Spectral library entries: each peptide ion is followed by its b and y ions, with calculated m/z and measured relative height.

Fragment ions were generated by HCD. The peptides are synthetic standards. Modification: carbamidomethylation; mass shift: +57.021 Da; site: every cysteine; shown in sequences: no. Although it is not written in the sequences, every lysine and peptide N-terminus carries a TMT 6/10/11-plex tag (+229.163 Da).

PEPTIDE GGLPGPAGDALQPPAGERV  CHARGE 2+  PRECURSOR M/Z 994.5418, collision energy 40
274.187 11 y2
287.192 15 b1
344.213 100 b2
403.230 1 y3
457.297 87 b3
460.251 5 y4
531.289 2 y5
554.350 4 b4
611.371 15 b5
628.341 9 y6
725.394 68 y7
766.397 2 y16++
779.461 6 b7
853.453 11 y8
951.510 24 b9
966.537 9 y9
1022.547 14 b10
1037.574 70 y10
1135.631 11 b11
1152.601 7 y11
1209.622 11 y12
1263.689 9 b12
1280.659 4 y13
1377.712 8 y14
1434.734 10 y15
1531.786 35 y16
1644.870 1 y17
1701.892 1 y18

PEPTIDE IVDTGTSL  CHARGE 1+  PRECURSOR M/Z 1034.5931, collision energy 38
219.134 3 y2
343.254 100 b1
442.323 33 b2
557.350 86 b3
658.397 11 b4
715.419 12 b5
816.466 5 b6
903.498 3 b7

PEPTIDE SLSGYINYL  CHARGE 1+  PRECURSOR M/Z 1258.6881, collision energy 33
295.165 2 y2
317.202 23 b1
430.286 26 b2
517.318 26 b3
574.340 48 b4
737.403 100 b5
850.487 47 b6
964.530 52 b7
1127.593 19 b8

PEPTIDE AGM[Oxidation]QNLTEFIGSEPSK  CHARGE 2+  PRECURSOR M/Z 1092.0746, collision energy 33
301.207 13 b1
358.229 6 b2
376.276 21 y1
463.308 3 y2
505.264 5 b3
560.361 100 y3
633.323 4 b4
689.403 11 y4
747.366 6 b5
776.435 8 y5
833.457 40 y6
860.450 6 b6
946.541 13 y7
961.497 4 b7
1090.540 6 b8
1093.609 14 y8
1222.652 7 y9
1237.608 5 b9
1323.699 8 y10
1350.693 4 b10
1436.783 3 y11
1494.746 1 b12
1550.826 2 y12
1623.789 3 b13
1678.885 1 y13

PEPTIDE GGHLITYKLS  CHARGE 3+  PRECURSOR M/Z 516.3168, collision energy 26
219.134 3 y2
241.140 16 b3++
297.682 71 b4++
354.224 37 b5++
404.748 20 b6++
420.755 2 y5++
481.272 60 b3
486.279 3 b7++
576.392 24 y3
594.356 37 b4
664.908 4 b8++
707.440 8 b5
739.455 36 y4
840.503 100 y5
953.587 22 y6

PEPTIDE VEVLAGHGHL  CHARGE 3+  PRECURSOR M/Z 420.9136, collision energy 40
132.102 2 y1
232.124 3 y4++
260.635 2 y5++
269.161 15 y2
296.154 1 y6++
326.182 12 y3
329.239 26 b1
458.281 100 b2
463.241 3 y4
520.263 4 y5
557.350 34 b3
591.300 5 y6
670.434 5 b4
741.471 1 b5
798.492 2 b6

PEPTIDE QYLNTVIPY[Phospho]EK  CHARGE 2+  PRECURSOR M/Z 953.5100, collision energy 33
358.229 28 b1
376.276 21 y1
505.318 5 y2
521.292 21 b2
634.376 18 b3
748.419 14 b4
845.401 100 y4
849.467 20 b5
948.535 39 b6
958.485 31 y5
1057.553 6 y6
1061.619 46 b7
1158.601 6 y7
1272.644 5 y8
1385.728 3 y9
1530.744 2 b10
1548.791 3 y10

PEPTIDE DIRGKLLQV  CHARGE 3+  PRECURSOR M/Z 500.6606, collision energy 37
118.086 2 y1
246.145 5 y2
307.695 5 b3++
345.197 72 b1
359.229 1 y3
458.281 5 b2
472.313 2 y4
571.377 3 b6++
578.392 100 y8++
614.382 5 b3
627.919 4 b7++
886.592 4 y6

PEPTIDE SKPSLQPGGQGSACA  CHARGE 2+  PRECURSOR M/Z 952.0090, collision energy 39
250.086 88 y2
317.202 23 b1
321.123 14 y3
408.155 2 y4
465.176 5 y5
593.235 2 y6
598.874 5 b7++
627.385 25 b8++
650.256 4 y7
655.895 26 b9++
674.460 100 b2
719.925 23 b10++
748.435 23 b11++
771.513 4 b3
791.951 18 b12++
804.331 35 y9
827.470 4 b13++
858.545 30 b4
907.485 2 b14++
971.629 47 b5
1099.688 98 b6
1253.762 5 b8
1310.783 5 b9
1438.842 2 b10

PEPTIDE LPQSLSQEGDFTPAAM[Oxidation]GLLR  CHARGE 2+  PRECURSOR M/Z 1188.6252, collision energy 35
175.119 16 y1
288.203 3 y2
343.254 100 b1
401.287 2 y3
440.307 3 b2
458.309 11 y4
568.366 11 b3
605.344 1 y5
655.398 14 b4
768.482 17 b5
844.471 10 y8
855.514 8 b6
945.519 2 y9
983.572 7 b7
1017.502 2 y19++
1092.587 11 y10
1112.615 10 b8
1264.635 7 y12
1284.663 18 b10
1393.678 3 y13
1431.732 4 b11
1532.779 9 b12
1608.769 3 y15
1808.885 2 y17